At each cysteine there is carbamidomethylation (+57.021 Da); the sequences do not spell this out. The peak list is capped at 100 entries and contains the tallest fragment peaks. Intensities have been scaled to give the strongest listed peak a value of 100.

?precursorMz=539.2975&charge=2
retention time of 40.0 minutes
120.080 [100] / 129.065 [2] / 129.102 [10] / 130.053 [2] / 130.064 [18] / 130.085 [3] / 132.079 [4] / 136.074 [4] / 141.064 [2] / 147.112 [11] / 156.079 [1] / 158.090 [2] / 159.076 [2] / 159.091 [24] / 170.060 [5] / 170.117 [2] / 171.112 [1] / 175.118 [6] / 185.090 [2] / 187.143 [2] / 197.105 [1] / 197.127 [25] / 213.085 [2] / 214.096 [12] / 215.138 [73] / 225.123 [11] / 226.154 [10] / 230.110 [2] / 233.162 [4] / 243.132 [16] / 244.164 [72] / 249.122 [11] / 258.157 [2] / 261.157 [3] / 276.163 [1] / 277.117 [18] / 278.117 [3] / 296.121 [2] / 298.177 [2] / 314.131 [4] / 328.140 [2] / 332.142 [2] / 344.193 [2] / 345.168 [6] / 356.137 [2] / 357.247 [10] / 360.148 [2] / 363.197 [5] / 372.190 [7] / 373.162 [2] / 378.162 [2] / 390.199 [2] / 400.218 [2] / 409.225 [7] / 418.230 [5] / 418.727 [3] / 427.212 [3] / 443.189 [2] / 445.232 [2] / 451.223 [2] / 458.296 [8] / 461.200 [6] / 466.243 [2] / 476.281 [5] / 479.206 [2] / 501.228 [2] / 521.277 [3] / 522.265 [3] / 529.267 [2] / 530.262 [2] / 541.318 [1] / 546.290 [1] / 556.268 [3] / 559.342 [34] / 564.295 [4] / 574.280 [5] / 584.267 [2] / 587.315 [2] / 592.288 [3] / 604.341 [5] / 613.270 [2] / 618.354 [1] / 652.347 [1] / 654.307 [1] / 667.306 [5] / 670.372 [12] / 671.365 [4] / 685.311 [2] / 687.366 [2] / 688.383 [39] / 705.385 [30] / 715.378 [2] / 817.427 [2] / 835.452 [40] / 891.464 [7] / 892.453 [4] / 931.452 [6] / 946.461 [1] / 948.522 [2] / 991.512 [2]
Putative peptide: ELFETTLPK
Match confidence: 99%
Chemical formula: C50H80N10O16 | Theoretical neutral mass: 1076.5754 Da | Precursor error: +4.7 ppm | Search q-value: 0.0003 | From protein: SEC7 domain-containing protein (agef-1, G5EFH7) | Precursor neutral mass: 1076.580 Da
Marked peaks:
ion	m/z
Imm-F	120.080
a2	215.138
y2	244.164
y7	835.452
y6	688.383
y5	559.342
int(FE)	277.117
b2	243.132
y6-H2O	670.372
int(FE-CO)	249.122
b2-H2O	225.123
y1	147.112
y2-H2O	226.154
y3	357.247
y1-H2O	129.102
y4	458.296
y7-H2O²⁺	409.225
b3-H2O	372.190
y7²⁺	418.230
int(ETT-H2O)	314.131
int(LF-CO)	233.162
y1-NH3	130.085
int(LF)	261.157
int(ETT)	332.142
b4-H2O	501.228
int(FET)	378.162
b3	390.199

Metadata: The sample material stems from Caenorhabditis elegans. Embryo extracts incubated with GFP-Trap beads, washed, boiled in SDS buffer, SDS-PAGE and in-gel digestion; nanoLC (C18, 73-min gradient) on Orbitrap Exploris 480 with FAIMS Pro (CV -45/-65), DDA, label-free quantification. Recorded for this sample: material: embryos; treatment: heat stress (26 °C); extract: GFP-Trap immunoprecipitation. Proteolysis: trypsin. Setup: Orbitrap Exploris 480, HCD.